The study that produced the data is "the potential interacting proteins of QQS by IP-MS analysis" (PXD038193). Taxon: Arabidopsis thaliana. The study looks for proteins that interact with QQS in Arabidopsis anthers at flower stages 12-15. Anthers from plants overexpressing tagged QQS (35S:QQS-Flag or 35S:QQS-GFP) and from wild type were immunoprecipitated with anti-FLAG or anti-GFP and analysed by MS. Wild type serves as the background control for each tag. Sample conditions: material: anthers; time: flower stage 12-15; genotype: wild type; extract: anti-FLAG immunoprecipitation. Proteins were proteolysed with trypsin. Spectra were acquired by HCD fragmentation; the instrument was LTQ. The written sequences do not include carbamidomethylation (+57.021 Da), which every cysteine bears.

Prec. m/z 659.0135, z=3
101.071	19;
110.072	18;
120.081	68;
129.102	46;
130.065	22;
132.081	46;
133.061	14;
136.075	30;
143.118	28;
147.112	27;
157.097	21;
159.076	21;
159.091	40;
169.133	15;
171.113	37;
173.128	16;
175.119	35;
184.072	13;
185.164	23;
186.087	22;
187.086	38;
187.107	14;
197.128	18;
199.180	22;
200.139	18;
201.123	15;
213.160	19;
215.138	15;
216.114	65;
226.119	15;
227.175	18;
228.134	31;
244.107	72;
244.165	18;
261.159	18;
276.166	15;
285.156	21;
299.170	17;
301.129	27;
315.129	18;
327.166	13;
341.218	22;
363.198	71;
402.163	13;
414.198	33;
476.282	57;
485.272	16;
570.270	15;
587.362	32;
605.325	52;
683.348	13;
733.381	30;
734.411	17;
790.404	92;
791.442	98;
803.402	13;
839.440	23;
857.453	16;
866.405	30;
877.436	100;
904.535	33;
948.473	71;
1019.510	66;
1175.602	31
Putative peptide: GWGTSVIVGVAASGQEISTR
Posterior probability: 99%
Not ruled out: nothing close
Modifications: none | Theoretical neutral mass: 1974.0171 Da | Precursor neutral mass: 1974.019 Da | Order not shown by the fragments: G1-W2, T4-V8
Peak assignments:
101.071: imm Q
129.102: int VG-CO
143.118: int VA-CO
157.097: int VG
159.076: int GT
159.091: imm W
171.113: int VA
173.128: int IS-CO
175.119: y1
185.164: int VI-CO
186.087: int GQ
187.107: int SV
201.123: int IS
213.160: int VI
216.114: a2
228.134: int GVA
244.107: b2
276.166: y2
299.170: int GVAA
301.129: b3
315.129: int GQE
363.198: y3
402.163: int SGQE
476.282: y4
570.270: b6-H2O
605.325: y5
683.348: b7-H2O
733.381: y6
790.404: y7
839.440: b9-H2O
857.453: b9
877.436: y8
948.473: y9
1019.510: y10
1175.602: y12